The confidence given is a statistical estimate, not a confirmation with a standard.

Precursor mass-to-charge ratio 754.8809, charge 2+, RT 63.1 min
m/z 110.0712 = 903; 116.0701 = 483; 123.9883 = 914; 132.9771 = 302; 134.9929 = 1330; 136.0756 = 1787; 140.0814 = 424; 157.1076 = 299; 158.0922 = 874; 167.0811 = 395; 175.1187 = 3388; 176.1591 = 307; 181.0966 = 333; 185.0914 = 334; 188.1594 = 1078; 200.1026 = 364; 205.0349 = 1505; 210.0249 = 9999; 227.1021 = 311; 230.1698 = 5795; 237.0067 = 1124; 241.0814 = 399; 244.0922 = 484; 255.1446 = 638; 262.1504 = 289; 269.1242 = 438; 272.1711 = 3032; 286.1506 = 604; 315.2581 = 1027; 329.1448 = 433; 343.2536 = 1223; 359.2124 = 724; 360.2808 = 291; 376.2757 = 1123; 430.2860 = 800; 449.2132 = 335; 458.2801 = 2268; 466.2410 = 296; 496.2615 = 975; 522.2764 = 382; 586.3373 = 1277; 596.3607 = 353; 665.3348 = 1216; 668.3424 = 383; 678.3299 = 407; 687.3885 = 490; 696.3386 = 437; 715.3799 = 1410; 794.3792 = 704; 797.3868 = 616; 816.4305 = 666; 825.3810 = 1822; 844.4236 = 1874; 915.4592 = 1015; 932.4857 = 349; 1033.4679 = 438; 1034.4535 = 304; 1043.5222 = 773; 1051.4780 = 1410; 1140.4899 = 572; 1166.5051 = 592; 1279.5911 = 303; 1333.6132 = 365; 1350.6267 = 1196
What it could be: {"[TMT6plex]-LDQEEAQYQR": "99%"}
PTMs: a TMT 6/10/11-plex tag on the N-terminus
Formula: C61[13C]4H102N17[15N]O23
Calculated monoisotopic mass: 1507.7470 Da
Mass error: +0.2 ppm
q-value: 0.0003
Species: Homo sapiens
Measured neutral mass: 1507.747 Da
Residues the ladder does not order: Y8-Q9
Ion assignments:
136.0756 imm Y
157.1076 y1-H2O+
158.0922 y1-NH3+
175.1187 y1+
230.1698 whole tag
286.1506 y2-NH3+
315.2581 a1+
329.1448 int(EAQ)
343.2536 b1+
430.2860 a2+
449.2132 y3-NH3+
458.2801 b2+
466.2410 y3+
586.3373 b3+
665.3348 y5+
687.3885 a4+
715.3799 b4+
794.3792 y6+
816.4305 a5+
844.4236 b5+
915.4592 b6+
1033.4679 y8-H2O+
1034.4535 y8-NH3+
1043.5222 b7+
1051.4780 y8+
1166.5051 y9+

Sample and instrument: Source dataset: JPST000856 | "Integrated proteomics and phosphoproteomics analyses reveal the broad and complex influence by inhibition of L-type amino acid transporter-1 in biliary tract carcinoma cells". Sample species: Homo sapiens. The sample: strain: KKU-100; material: biliary tract cancer cells; extract: whole proteome. The proteins had been digested by trypsin. The instrument was Q Exactive.